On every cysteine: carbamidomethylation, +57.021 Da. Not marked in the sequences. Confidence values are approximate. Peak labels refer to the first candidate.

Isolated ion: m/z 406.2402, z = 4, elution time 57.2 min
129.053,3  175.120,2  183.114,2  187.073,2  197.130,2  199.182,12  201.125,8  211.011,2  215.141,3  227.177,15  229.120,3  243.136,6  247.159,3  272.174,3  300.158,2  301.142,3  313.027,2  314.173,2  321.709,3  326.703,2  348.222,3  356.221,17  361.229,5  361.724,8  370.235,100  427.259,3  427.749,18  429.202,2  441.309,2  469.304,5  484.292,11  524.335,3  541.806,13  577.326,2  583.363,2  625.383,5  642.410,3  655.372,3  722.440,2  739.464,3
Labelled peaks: y1 +R = 175.120; y2 +P = 272.174; y5 +TLR = 642.410; y5++ = 321.709; y6 +P = 739.464; y6++ = 370.235; y6+++ = 247.159; y7++ +D = 427.749; y8++ +I = 484.292; y9++ +D = 541.806; y10++ +A = 577.326; b2 +LL = 227.177; b3 +E = 356.221; b4 +L = 469.304; b6 +AD = 655.372; y4-NH3 = 524.335; y5-NH3 = 625.383; y6-NH3 = 722.440; y6-H2O++ = 361.229; y6-NH3++ = 361.724; a2 = 199.182; a4 = 441.309; internal-AD = 187.073; internal-TL-H2O = 197.130; internal-DI-CO = 201.125; internal-TL = 215.141; internal-DI = 229.120; internal-LE = 243.136; internal-LAD = 300.158; internal-ELA = 314.173; internal-LELA = 427.259; internal-ELAD = 429.202
Proposed peptide: LLELADIDPTLRPR (confidence 0.99)
Modifications: none
Chemical formula: C72H124N20O22
Mass error: +7.3 ppm
Share of listed intensity explained: 94%
From protein: Dimethyladenosine transferase 1, mitochondrial (TFB1M, Q8WVM0)
Taxon: Homo sapiens
Measured neutral mass: 1620.932 Da
Residues whose order the peaks leave open: T10-R12

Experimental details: The sample analysed here came from Homo sapiens. The digest was prepared with trypsin. Fragmentation | HCD.